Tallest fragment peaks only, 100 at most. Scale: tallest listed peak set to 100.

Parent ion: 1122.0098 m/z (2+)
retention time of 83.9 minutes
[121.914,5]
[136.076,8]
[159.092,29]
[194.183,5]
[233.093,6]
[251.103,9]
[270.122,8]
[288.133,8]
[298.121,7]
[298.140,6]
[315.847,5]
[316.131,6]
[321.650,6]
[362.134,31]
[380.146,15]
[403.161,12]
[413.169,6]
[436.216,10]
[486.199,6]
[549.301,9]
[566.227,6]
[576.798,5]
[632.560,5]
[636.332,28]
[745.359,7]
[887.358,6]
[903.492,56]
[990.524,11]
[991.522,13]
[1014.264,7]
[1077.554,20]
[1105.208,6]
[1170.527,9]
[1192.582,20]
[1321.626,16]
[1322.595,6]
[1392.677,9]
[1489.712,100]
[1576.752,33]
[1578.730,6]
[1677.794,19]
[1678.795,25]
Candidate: YSEWTSPAEDSSPGISLSSSR
Confidence in the match: secure
Molecular formula: C95H143N25O38; Calculated mass: 2242.0026 Da; Precursor error: +1.1 ppm; Bond coverage: 13 of 20; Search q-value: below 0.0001; Protein: RecQ-like DNA helicase BLM (BLM, P54132); Measured neutral mass: 2242.005 Da
Marked peaks: 136.076 -> Imm-Y | 159.092 -> Imm-W | 233.093 -> b2-H2O | 251.103 -> b2 | 270.122 -> int(WT-H2O) | 288.133 -> int(WT) | 298.121 -> int(EW-H2O) | 298.140 -> int(PAE) | 316.131 -> int(EW) | 362.134 -> b3-H2O | 380.146 -> b3 | 403.161 -> int(SEW) | 413.169 -> int(PAED) | 436.216 -> y4 | 549.301 -> y5 | 566.227 -> b4 | 636.332 -> y6 | 745.359 -> y15++ | 903.492 -> y9 | 990.524 -> y10 | 991.522 -> y10 isotope | 1077.554 -> y11 | 1192.582 -> y12 | 1321.626 -> y13 | 1489.712 -> y15 | 1576.752 -> y16 | 1677.794 -> y17 | 1678.795 -> y17 isotope

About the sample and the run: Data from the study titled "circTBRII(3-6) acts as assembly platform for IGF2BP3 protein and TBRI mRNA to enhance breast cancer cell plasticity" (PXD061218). The sample derives from Homo sapiens. RNA pull-down with biotinylated probes and streptavidin beads from MDA-MB-231 lysate; on-bead trypsin digestion; nano C18 LC-MS/MS (120 min gradient) on Orbitrap Exploris 480, data-dependent top 20 HCD. Sample conditions: strain: MDA-MB-231; material: cell lysate; extract: RNA pull-down with biotinylated antisense probe, on-bead tryptic digest. The digesting enzyme was trypsin. Spectra were recorded on Orbitrap Exploris 480 using HCD fragmentation.